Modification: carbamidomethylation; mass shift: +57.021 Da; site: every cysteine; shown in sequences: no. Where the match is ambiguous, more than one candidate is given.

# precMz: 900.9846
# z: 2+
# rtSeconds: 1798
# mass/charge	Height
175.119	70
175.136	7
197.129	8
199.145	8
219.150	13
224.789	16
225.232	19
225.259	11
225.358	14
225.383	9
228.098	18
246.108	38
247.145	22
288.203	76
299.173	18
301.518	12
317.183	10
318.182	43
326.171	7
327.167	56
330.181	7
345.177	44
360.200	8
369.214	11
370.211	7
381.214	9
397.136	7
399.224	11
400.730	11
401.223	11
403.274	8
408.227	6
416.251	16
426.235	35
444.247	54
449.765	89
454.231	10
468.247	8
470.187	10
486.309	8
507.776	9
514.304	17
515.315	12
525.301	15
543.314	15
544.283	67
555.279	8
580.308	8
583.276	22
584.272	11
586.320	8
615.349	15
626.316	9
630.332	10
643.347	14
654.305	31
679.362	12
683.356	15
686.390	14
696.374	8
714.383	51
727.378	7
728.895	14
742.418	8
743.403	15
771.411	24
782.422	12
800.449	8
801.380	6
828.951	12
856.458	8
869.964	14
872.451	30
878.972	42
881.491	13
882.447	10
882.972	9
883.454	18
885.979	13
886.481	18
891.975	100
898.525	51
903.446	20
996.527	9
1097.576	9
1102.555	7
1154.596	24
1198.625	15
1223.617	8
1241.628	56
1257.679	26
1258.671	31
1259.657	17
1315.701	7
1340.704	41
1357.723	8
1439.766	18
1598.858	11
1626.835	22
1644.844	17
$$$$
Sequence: SGTVVVSGTDVVRPSGQR (confidence 99%)
Modified residues: none | Molecular formula: C74H129N25O27 | Backbone bonds with an ion: 10 of 17 | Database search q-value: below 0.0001 | Neutral mass: 1799.955 Da
Fragment matches: {"175.119": "y1+", "360.200": "y3+", "544.283": "y5+", "898.525": "y8+", "586.320": "y11++", "1258.671": "y12+", "1357.723": "y13+", "679.362": "y13++", "728.895": "y14++", "828.951": "y16++", "246.108": "b3+", "345.177": "b4+", "444.247": "b5+", "543.314": "b6+", "903.446": "b10+", "1257.679": "b13+", "1626.835": "b17+", "683.356": "y6-NH3+", "782.422": "y7-NH3+", "881.491": "y8-NH3+", "996.527": "y9-NH3+", "1097.576": "y10-NH3+", "1154.596": "y11-NH3+", "1241.628": "y12-NH3+", "1340.704": "y13-NH3+", "1439.766": "y14-NH3+", "228.098": "b3-H2O+", "327.167": "b4-H2O+", "426.235": "b5-H2O+", "525.301": "b6-H2O+", "317.183": "a4+", "416.251": "a5+", "515.315": "a6+", "1598.858": "a17+", "891.975": "precursor-H2O++", "199.145": "internal VV"}

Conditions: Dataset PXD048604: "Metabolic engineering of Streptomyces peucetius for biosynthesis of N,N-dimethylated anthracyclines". Taxonomy: Streptomyces peucetius subsp. caesius. Proteins were proteolysed with trypsin. Acquisition: HCD on Q Exactive HF.